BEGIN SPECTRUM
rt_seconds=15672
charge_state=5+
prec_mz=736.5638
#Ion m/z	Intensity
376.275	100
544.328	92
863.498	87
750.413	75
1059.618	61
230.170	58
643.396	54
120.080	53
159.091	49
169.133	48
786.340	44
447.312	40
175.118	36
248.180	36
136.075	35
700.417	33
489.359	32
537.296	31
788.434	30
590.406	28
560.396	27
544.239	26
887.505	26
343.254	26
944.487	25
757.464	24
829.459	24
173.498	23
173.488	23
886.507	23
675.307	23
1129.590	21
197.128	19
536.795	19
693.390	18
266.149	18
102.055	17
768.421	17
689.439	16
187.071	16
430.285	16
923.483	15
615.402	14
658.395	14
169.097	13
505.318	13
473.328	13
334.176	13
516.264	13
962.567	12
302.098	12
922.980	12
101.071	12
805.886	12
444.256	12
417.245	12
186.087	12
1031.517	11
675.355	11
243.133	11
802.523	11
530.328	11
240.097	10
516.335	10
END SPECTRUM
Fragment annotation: immonium Q 101.071 | immonium E 102.055 | immonium Y 136.075 | immonium W 159.091 | internal PA 169.097 | internal PV-CO 169.133 | y1 175.118 | internal GQ 186.087 | internal GE 187.071 | internal PV 197.128 | cleaved tag 230.170 | internal LE 243.133 | internal PPA 266.149 | internal GED 302.098 | internal LGY 334.176 | b1 343.254 | y3 417.245 | b2 430.285 | a3 516.335 | y4 530.328 | internal PPAYD 544.239 | b3 544.328 | a4 615.402 | b4 643.396 | y5 693.390 | b5 700.417 | y6 750.413 | b6 829.459 | y7 863.498 | y17^2 922.980 | y17^2 13C 923.483 | b7 944.487 | y8 962.567 | b8 1031.517 | y9 1059.618
Plausible peptides:
* [TMT6plex]-ISNVGEDSC[Carbamidomethyl]TVQWEPPAYDGGQPVLGYILER, probability 0.99
Monoisotopic mass: 3677.7875 Da
Precursor error: -1.3 ppm
Order not shown by the fragments: C9-E14, P15-Q22, L29-E30

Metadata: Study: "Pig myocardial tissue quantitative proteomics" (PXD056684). Taxon: Sus scrofa domesticus. Experimental condition: strain: Large White; material: myocardial tissue. Proteolysis was carried out with trypsin. Mass spectrometer Orbitrap Fusion, fragmentation HCD.